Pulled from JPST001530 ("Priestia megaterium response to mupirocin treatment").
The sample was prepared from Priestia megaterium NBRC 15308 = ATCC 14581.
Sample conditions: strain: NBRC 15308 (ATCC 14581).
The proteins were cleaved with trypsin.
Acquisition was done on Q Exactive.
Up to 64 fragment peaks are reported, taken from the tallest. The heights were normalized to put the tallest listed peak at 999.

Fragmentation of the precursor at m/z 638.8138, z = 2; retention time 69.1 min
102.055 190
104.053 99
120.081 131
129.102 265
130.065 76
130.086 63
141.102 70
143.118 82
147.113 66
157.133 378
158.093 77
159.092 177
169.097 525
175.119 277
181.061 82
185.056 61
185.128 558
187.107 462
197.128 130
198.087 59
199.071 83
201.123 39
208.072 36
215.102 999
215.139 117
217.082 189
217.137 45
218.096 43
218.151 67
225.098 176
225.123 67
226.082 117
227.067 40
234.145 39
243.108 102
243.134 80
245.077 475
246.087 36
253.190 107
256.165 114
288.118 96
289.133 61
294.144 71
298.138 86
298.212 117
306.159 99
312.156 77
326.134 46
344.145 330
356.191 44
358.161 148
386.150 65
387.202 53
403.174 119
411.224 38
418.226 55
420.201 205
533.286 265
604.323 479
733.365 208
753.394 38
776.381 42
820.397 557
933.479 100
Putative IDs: {"VDELSEALNMR": "99%"}
Mods: none
Calculated mass: 1275.6129 Da
Error: +0.1 ppm
Stretches of unproven order: V1-D2
Ion assignments:
| m/z | ion |
|---|---|
| 102.055 | E immonium |
| 104.053 | M immonium |
| 157.133 | internal-AL-CO |
| 158.093 | y1-NH3 |
| 175.119 | y1 |
| 185.128 | internal-AL |
| 187.107 | a2 |
| 199.071 | internal-SE-H2O |
| 201.123 | internal-LS |
| 215.102 | b2 |
| 215.139 | internal-EL-CO |
| 217.082 | internal-SE |
| 225.123 | internal-EL-H2O |
| 227.067 | internal-DE-H2O |
| 243.134 | internal-EL |
| 245.077 | internal-DE |
| 288.118 | internal-SEA |
| 289.133 | y2-NH3 |
| 306.159 | y2 |
| 326.134 | b3-H2O |
| 344.145 | b3 |
| 358.161 | internal-DEL |
| 403.174 | y3-NH3 |
| 420.201 | y3 |
| 533.286 | y4 |
| 604.323 | y5 |
| 733.365 | y6 |
| 820.397 | y7 |
| 933.479 | y8 |